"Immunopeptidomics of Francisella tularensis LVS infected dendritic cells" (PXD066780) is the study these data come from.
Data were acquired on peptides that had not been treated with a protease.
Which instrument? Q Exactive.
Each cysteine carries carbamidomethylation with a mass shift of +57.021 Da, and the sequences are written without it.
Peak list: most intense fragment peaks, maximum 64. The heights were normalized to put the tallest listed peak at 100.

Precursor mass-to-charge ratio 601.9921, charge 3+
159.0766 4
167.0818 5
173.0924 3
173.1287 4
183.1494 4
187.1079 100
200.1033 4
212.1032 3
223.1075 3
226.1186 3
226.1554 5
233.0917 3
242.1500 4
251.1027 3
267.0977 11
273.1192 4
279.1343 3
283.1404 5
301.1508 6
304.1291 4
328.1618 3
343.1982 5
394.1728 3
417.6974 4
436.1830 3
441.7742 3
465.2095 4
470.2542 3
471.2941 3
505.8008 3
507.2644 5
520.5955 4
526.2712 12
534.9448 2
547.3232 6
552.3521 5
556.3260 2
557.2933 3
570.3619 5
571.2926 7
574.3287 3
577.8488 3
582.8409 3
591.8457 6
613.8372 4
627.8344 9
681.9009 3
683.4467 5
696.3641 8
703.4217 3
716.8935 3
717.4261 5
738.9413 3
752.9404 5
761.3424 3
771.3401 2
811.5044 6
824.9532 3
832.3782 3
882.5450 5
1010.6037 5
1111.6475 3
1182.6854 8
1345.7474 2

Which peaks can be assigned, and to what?
y2 at 187.1079, y15^3 at 526.2712, b11 at 1182.6854, b11^2 at 591.8457, b10-H2O^2 at 547.3232, b7 at 811.5044, y3 at 301.1508, b5 at 570.3619, b6 at 683.4467, y3-H2O at 283.1404, b8 at 882.5450, b3 at 343.1982, b5-H2O at 552.3521, b9 at 1010.6037, int(SAN) at 273.1192, int(IQ) at 242.1500, int(SA) at 159.0766, int(QA) at 200.1033, b13^2 at 716.8935, int(TA) at 173.0924, int(YS) at 251.1027, b11-H2O^2 at 582.8409, int(YS-H2O) at 233.0917, int(NP) at 212.1032, int(QAQ) at 328.1618, b10 at 1111.6475, b4 at 471.2941, b8^2 at 441.7742, b9^2 at 505.8008, int(YSAN) at 436.1830, int(YS-CO) at 223.1075, b12 at 1345.7474, b10^2 at 556.3260

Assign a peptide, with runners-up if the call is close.
KVDKVIQAQTAYSANPA
Match probability: 0.99